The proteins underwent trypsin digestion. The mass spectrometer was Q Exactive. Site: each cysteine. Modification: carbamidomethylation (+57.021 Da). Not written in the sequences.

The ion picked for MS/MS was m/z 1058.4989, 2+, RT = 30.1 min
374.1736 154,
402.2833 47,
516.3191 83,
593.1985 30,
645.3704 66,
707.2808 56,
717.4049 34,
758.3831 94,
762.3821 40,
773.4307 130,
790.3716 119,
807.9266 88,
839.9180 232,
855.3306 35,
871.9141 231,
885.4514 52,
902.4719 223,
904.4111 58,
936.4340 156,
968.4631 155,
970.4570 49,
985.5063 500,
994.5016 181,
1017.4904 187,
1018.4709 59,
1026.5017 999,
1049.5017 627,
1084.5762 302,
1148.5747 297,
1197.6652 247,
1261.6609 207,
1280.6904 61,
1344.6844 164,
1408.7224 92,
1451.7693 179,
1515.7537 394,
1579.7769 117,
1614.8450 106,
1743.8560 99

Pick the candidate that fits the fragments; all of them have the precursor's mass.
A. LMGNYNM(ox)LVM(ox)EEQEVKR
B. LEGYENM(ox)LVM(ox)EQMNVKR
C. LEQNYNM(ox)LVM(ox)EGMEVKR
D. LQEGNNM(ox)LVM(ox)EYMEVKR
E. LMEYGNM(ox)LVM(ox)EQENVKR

LMEYGNM(ox)LVM(ox)EQENVKR (E). Matched b and y ions: 2 for A, 2 for B, 1 for C, 1 for D and 14 for E.

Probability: 99%
Peak assignments: b(3) = 374.1736 | y(3) = 402.2833 | y(4) = 516.3191 | y(5) = 645.3704 | y(13)-CH4SO(2+) = 758.3831 | y(6) = 773.4307 | y(13)(2+) = 790.3716 | y(14)-CH4SO(2+) = 839.9180 | b(7) = 855.3306 | y(14)(2+) = 871.9141 | y(7)-NH3 = 885.4514 | y(7) = 902.4719 | y(15)(2+) = 936.4340 | y(8)-CH4SO = 985.5063 | precursor-CH4SO(2+) = 1026.5017 | y(8) = 1049.5017 | y(9)-CH4SO = 1084.5762 | y(9) = 1148.5747 | y(10)-CH4SO = 1197.6652 | y(10) = 1261.6609 | y(13)-CH4SO = 1515.7537 | y(13) = 1579.7769